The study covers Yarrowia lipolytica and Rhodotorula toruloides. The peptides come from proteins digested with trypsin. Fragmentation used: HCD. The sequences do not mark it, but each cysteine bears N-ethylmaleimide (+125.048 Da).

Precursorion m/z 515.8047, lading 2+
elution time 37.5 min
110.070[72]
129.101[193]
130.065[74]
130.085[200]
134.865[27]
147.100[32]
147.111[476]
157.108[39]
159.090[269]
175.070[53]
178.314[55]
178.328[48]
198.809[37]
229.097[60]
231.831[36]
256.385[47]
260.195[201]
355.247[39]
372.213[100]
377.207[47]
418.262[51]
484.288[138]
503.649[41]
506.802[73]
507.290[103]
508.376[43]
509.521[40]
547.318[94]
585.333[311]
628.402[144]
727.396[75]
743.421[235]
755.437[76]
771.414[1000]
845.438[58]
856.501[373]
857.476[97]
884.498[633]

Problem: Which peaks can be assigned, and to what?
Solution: 771.414 = b6, 884.498 = b7, 147.111 = y1, 856.501 = y7-18, 585.333 = b5, 159.090 = imm. W, 743.421 = a6, 260.195 = y2, 130.085 = y1-17, 129.101 = y1-18, 484.288 = b4, 507.290 = precursor-17^2, 857.476 = y7-17, 547.318 = y4, 506.802 = precursor-18^2, 377.207 = b6-18^2, 355.247 = b3

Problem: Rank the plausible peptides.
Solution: RVVETWIK (98%)

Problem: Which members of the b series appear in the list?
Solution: b3, b4, b5, b6 and b7.